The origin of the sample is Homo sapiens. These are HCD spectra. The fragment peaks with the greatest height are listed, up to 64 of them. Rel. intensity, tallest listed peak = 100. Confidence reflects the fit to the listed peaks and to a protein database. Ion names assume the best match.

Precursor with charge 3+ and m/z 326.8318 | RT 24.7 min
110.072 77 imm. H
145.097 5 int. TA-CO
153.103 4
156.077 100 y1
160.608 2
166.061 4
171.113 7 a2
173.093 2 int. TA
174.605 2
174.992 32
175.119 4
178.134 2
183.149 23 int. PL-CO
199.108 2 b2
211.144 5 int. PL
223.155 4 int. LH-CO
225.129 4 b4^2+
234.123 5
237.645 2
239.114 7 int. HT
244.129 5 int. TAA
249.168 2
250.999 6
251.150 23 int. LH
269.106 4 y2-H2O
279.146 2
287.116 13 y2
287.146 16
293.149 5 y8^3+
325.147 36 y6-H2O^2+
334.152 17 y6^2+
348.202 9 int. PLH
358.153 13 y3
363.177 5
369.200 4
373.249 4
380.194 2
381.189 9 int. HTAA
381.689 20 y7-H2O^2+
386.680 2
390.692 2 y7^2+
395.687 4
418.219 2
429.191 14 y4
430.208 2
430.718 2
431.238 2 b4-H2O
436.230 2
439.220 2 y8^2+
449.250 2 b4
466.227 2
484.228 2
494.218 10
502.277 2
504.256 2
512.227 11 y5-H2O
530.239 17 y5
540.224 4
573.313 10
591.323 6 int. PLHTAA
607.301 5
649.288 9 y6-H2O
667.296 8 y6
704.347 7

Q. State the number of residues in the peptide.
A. Peptide length = 9 residues.

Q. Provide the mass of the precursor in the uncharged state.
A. 977.474 Da, where the mass equals 3 times (m/z − 1.00728).

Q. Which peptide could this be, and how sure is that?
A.
* TPLHTAAMH [high, 99%]